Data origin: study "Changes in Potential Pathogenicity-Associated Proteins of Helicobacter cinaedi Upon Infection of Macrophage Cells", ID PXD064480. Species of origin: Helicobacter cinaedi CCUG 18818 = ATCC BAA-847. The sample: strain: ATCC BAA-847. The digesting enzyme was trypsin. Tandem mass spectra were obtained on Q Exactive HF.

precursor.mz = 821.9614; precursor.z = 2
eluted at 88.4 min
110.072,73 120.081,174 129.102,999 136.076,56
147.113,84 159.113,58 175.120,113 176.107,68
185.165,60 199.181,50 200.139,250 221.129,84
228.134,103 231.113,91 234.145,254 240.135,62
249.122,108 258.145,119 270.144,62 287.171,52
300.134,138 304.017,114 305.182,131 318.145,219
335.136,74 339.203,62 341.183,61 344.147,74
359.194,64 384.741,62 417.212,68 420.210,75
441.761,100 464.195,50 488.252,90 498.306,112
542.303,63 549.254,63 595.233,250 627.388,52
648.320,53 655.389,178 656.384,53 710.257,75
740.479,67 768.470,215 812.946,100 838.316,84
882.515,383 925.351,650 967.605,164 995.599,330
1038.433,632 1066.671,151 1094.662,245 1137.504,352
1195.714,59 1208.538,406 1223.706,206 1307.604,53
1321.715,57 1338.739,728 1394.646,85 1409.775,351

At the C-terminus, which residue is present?
Serine, i.e. S.

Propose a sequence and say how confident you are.
RVANTIINIVEDAKS [99%]

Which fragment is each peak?
y2 at 234.145, y3-H2O at 287.171, y3 at 305.182, int VED at 344.147, b7²⁺ at 384.741, y4 at 420.210, b8²⁺ at 441.761, b9²⁺ at 498.306, b5 at 542.303, y5 at 549.254, y6 at 648.320, b6 at 655.389, a7 at 740.479, b7 at 768.470, precursor-H2O²⁺ at 812.946, b8 at 882.515, a9 at 967.605, b9 at 995.599, a10 at 1066.671, b10 at 1094.662, a11 at 1195.714, b11 at 1223.706, b12-NH3 at 1321.715, b12 at 1338.739, b13 at 1409.775
Probable second peptide in the scan: FTSVAVISQDMC(+57.02)ER, 2+, precursor 821.88. Ions: y1 at 175.120, b2 at 249.122, y3 at 464.195, y4 at 595.233, y5 at 710.257, y6 at 838.316, y7 at 925.351, y8 at 1038.433, y9 at 1137.504, y10 at 1208.538, y11 at 1307.604, y12 at 1394.646